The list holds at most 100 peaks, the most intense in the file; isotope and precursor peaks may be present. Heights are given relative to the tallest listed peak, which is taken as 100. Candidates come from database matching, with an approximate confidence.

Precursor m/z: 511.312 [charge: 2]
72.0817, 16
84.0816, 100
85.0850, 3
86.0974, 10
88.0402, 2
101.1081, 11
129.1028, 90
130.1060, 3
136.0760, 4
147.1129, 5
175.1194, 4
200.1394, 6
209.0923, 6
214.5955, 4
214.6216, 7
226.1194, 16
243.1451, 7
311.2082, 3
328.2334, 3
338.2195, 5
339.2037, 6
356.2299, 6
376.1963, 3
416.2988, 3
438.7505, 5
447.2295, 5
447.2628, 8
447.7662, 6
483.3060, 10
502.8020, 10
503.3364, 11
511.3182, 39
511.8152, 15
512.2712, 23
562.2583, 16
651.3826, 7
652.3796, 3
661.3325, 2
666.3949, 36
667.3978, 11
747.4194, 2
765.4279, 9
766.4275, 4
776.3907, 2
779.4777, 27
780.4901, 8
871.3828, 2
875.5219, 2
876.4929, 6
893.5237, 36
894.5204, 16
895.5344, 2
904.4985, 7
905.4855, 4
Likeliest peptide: KNIYSIRK (confidence 0.99)
Modifications: none
Elemental formula: C46H80N14O12
Calculated mass: 1020.6080 Da
From protein: Immunoglobulin G-binding protein A (spa, P38507)
Species: Staphylococcus aureus
Precursor neutral mass: 1020.609 Da
Residues whose order the peaks leave open: I6-R7
Peak assignments: [(84.0816, "imm K-NH3"), (85.0850, "imm K-NH3 iso1"), (86.0974, "imm L/I"), (101.1081, "a1"), (129.1028, "y1-H2O"), (130.1060, "y1-H2O iso1"), (136.0760, "imm Y"), (147.1129, "y1"), (226.1194, "b2-NH3"), (243.1451, "b2"), (328.2334, "a3"), (338.2195, "b3-H2O"), (339.2037, "b3-NH3"), (356.2299, "b3"), (416.2988, "y3"), (438.7505, "y7-NH3^2"), (447.2628, "y7^2"), (447.7662, "y7^2 iso1"), (502.8020, "precursor-NH3^2"), (503.3364, "y4"), (666.3949, "y5"), (667.3978, "y5 iso1"), (779.4777, "y6"), (876.4929, "y7-NH3"), (893.5237, "y7"), (894.5204, "y7 iso1")]

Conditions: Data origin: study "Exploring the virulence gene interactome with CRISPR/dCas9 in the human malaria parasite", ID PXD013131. Species sampled: Plasmodium falciparum 3D7. Formaldehyde cross-linked ring-stage parasites, nuclear chromatin sonicated, anti-HA immunoprecipitation of dCas9-3HA, on-bead trypsin/LysC digestion, C18 StageTip desalting; nanoLC-MS/MS data-dependent label-free on Q Exactive HF-X. Sample details: strain: 3D7. Proteins were proteolysed with trypsin. Fragmentation was carried out by HCD, with Q Exactive HF-X as the instrument.